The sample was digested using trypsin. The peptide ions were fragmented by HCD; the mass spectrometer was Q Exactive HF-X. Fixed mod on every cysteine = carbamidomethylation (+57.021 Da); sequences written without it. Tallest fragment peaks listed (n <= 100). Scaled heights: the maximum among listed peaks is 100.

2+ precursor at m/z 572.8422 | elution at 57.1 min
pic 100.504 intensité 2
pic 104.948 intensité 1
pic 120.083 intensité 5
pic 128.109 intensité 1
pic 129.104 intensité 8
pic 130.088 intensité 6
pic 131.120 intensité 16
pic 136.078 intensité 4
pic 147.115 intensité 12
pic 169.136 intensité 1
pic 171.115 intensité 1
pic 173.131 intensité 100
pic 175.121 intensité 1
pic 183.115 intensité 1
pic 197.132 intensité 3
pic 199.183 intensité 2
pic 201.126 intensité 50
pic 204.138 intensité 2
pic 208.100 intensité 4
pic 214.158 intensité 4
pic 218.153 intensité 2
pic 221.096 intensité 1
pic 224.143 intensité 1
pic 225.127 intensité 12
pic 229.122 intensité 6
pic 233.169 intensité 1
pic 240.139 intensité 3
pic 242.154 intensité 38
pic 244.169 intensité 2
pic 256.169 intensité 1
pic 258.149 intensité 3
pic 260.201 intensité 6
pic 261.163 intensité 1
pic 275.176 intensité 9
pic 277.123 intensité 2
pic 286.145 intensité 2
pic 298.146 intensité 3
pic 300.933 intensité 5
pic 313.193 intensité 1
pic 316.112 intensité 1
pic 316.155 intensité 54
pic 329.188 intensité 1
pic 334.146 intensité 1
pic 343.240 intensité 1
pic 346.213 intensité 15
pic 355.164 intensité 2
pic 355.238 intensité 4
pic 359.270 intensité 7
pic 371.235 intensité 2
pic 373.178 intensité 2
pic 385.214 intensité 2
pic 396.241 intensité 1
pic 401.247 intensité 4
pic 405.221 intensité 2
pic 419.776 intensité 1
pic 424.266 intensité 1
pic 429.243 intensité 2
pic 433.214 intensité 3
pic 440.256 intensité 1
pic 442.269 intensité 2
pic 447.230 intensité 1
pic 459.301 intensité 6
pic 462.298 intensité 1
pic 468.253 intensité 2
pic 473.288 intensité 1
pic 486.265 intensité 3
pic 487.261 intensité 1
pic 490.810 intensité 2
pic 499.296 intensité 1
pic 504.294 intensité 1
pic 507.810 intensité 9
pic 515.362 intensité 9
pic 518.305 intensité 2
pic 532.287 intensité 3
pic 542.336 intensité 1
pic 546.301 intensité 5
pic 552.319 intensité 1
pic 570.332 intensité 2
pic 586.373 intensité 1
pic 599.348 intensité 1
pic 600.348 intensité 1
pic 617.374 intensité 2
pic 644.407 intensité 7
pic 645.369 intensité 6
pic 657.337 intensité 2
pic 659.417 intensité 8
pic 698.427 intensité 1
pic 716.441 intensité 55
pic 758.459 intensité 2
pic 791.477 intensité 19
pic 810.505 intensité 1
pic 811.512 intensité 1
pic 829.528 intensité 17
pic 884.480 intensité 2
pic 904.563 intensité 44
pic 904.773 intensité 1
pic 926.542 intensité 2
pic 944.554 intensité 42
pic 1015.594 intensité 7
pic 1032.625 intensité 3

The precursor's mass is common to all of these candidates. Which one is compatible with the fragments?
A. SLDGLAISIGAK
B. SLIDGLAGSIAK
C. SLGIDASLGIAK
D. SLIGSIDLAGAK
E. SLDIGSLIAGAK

Candidate E.

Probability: 0.99
Marked peaks: 129.104 is y1-H2O; 130.088 is y1-NH3; 147.115 is y1; 171.115 is internal IG; 173.131 is a2; 183.115 is b2-H2O; 201.126 is b2; 218.153 is y2; 229.122 is internal LD; 242.154 is internal IAG; 258.149 is y3-NH3; 275.176 is y3; 286.145 is internal DIG; 298.146 is b3-H2O; 313.193 is internal IAGA; 316.155 is b3; 329.188 is y4-NH3; 346.213 is y4; 355.238 is internal LIAG; 371.235 is internal IGSL; 373.178 is internal DIGS; 401.247 is a4; 429.243 is b4; 442.269 is y5-NH3; 459.301 is y5; 468.253 is b5-H2O; 486.265 is b5; 659.417 is y7; 698.427 is y8-H2O; 716.441 is y8; 811.512 is y9-H2O; 829.528 is y9; 926.542 is y10-H2O; 944.554 is y10